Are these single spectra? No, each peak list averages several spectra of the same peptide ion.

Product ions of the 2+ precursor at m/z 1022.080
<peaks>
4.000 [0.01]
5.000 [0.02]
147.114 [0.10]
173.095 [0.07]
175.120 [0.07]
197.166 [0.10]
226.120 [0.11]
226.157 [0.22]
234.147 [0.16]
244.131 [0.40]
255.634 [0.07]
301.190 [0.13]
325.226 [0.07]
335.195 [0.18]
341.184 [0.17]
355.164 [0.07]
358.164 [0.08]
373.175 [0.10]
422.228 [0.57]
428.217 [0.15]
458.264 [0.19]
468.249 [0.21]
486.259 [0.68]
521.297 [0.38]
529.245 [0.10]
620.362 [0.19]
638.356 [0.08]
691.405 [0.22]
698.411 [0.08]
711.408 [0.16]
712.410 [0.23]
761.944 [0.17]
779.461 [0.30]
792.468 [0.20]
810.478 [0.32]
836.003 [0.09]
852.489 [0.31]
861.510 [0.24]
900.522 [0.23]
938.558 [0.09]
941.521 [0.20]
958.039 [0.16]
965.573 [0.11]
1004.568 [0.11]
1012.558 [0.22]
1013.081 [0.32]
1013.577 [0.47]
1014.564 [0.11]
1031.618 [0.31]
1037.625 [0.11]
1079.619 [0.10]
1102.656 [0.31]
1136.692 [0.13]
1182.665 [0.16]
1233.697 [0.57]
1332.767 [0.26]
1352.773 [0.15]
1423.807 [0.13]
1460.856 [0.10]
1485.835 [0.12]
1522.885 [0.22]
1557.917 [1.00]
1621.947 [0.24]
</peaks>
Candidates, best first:
#1 KDELPKVMAGLGIAVVSTSK - confident
Mods: none | Calculated mass: 2042.1446 Da | Share of listed intensity explained: 83% | Backbone bonds with an ion: 17 of 19
Annotated peaks: 147.114 (y1), 226.120 (b2-H2O), 226.157 (int PK), 234.147 (y2), 244.131 (b2), 325.226 (int PKV), 335.195 (y3), 355.164 (b3-H2O), 358.164 (int DEL), 373.175 (b3), 422.228 (y4), 458.264 (a4), 468.249 (b4-H2O), 486.259 (b4), 521.297 (y5), 620.362 (y6), 691.405 (y7), 711.408 (b6), 712.410 (b14++), 761.944 (b15++), 779.461 (y16++), 792.468 (b7-H2O), 810.478 (b7), 836.003 (y17++), 861.510 (y9), 900.522 (y18++), 941.521 (b8), 958.039 (y19++), 1012.558 (b9), 1013.081 (prec-H2O++), 1013.577 (prec-NH3++), 1031.618 (y11), 1102.656 (y12), 1182.665 (b11), 1233.697 (y13), 1332.767 (y14), 1352.773 (b13), 1423.807 (b14), 1460.856 (y15), 1522.885 (b15), 1557.917 (y16), 1621.947 (b16)

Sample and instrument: Organism(s): Escherichia coli. The method of fragmentation was HCD.